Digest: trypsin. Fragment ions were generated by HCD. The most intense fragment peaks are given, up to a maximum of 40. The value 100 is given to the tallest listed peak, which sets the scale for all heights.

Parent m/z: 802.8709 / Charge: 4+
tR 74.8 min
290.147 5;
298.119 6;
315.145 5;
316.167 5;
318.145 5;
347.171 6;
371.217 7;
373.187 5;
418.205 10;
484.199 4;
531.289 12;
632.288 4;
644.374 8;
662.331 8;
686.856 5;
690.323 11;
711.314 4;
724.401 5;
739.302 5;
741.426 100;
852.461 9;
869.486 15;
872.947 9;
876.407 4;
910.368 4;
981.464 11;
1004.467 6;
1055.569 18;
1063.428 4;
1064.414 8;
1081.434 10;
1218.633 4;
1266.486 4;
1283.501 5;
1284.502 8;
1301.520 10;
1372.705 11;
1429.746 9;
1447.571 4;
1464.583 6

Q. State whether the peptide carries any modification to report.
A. No, there is none to report.

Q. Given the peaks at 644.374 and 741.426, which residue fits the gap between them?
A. Observed 97.052, residue mass 97.053, matched to proline (P).

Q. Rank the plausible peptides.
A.
- PSYGGGGYGNGGGYGYPAFGPGYWQPLIQDR, near certain, 99%

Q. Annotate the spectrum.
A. 290.147 is y2, 315.145 is WQ internal, 316.167 is PAF internal, 318.145 is GYP internal, 371.217 is y6++, 373.187 is PAFG internal, 418.205 is y3, 531.289 is y4, 632.288 is PGYWQ internal, 644.374 is y5, 686.856 is y11++, 711.314 is a8, 724.401 is y6-NH3, 739.302 is b8, 741.426 is y6, 852.461 is y7-NH3, 869.486 is y7, 872.947 is y15++, 910.368 is b10, 1055.569 is y8, 1063.428 is b13-H2O, 1064.414 is b13-NH3, 1081.434 is b13, 1218.633 is y9, 1283.501 is b15-H2O, 1284.502 is b15-NH3, 1301.520 is b15, 1372.705 is y11, 1464.583 is b16

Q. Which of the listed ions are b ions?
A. b8, b10, b13, b15 and b16.

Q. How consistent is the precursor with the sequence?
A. The theoretical value, m/z 802.8692, yields a relative error of +2.2 ppm.

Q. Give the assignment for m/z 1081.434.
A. The ion b13 gives the peak at m/z 1081.434; it corresponds to the first 13 residues (PSYGGGGYGNGGG), charge 1+.

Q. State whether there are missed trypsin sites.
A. None were missed.